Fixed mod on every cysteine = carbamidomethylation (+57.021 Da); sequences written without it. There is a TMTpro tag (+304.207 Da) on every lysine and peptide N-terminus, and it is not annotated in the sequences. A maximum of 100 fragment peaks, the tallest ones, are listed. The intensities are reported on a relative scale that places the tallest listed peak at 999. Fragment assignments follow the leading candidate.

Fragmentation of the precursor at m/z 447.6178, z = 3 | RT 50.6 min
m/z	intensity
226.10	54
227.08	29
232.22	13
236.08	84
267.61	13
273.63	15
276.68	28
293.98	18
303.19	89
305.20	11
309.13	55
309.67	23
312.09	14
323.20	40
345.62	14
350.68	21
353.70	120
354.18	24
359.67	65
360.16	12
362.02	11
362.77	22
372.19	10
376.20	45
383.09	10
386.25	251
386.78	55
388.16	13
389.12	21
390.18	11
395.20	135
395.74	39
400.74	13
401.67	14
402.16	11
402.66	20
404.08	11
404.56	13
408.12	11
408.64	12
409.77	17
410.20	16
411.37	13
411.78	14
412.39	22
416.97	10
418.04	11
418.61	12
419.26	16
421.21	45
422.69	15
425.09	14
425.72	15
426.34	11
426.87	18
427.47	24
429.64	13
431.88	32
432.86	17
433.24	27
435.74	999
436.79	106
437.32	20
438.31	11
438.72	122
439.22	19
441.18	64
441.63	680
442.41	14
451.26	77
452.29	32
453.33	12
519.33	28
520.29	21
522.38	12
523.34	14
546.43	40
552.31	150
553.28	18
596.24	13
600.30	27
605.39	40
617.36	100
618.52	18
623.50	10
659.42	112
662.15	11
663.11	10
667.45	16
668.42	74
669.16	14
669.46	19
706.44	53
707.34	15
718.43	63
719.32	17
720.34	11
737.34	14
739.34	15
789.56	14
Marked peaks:
451.26	y_1
552.31	y_2
276.68	y_2^2
362.77	y_4^2
546.43	b_2
617.36	b_3
718.43	b_4
359.67	b_4^2
395.20	b_5^2
605.39	y_3-H2O
706.44	y_4-H2O
353.70	y_4-H2O^2
600.30	b_3-NH3
386.25	b_5-H2O^2
441.63	precursor-H2O^3
452.29	y_1 isotope
553.28	y_2 isotope
618.52	b_3 isotope
707.34	y_4-H2O isotope
719.32	b_4 isotope
Candidates, best first:
1. QLATATK: confident
Molecular formula: C47[13C]14H107N11[15N]4O17
Calculated monoisotopic mass: 1339.8320 Da
Error: -0.4 ppm
Matched intensity: 40%
Backbone bonds with an ion: 5 of 6
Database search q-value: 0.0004
Protein match: cAMP-binding proteins-catabolite gene activator and regulatory subunit of cAMP-dependent protein kinase (KY5_2744, A0A291Q809)
Residues: 14-20
Species: Streptomyces formicae
Precursor neutral mass: 1339.832 Da

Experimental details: Derived from Streptomyces formicae. Digestion: trypsin. Fragment spectra were generated by CID and measured on Orbitrap Eclipse. MS2 resolution: low (0.5 m/z tolerance).